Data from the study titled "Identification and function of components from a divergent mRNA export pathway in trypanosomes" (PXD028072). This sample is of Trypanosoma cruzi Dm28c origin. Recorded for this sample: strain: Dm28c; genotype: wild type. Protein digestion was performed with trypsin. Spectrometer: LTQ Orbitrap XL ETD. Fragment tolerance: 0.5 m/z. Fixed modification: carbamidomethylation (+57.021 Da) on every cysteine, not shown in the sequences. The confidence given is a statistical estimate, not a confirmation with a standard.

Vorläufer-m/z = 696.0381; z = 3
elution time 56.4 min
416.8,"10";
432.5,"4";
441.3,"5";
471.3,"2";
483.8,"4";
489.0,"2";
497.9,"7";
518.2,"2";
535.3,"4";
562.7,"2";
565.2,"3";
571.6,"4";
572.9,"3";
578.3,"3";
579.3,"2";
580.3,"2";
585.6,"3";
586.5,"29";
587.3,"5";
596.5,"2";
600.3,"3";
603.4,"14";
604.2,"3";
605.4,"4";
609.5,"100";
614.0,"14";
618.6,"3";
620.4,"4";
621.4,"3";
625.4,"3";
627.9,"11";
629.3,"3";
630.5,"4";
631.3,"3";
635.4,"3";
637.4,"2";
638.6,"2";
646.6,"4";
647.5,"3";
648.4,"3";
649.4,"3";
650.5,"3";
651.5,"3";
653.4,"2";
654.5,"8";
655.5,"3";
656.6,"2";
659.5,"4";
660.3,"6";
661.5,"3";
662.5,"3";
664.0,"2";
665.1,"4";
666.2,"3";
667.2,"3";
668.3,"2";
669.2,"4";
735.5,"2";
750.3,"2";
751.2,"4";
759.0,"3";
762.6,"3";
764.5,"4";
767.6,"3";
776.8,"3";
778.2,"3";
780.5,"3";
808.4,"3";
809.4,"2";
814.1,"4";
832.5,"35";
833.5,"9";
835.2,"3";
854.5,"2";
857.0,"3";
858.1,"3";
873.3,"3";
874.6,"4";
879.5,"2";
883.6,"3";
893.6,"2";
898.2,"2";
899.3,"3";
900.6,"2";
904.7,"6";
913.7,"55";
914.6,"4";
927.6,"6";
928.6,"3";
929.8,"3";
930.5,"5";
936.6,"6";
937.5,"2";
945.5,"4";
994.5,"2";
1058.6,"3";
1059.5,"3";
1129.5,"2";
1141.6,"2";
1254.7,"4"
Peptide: FIPLDDPTNKLPSLCTVR
Match probability: 0.50
Close rivals: FIPLDDPTNKIPSLCTVR (0.50)
Mass alone cannot separate the I and L versions.
Precursor neutral mass: 2085.092 Da
Labelled peaks (top candidate): y16^3 at 609.5 | y16^2 at 913.7 | y7 at 832.5 | b5 at 586.5 | y16-18^3 at 603.4 | b11^2 at 627.9 | y7^2 at 416.8 | y7+i at 833.5 | b5+i at 587.3 | y8 at 945.5 | y4 at 535.3 | b11 at 1254.7 | y5 at 648.4 | b10 at 1141.6 | y6 at 735.5 | b4 at 471.3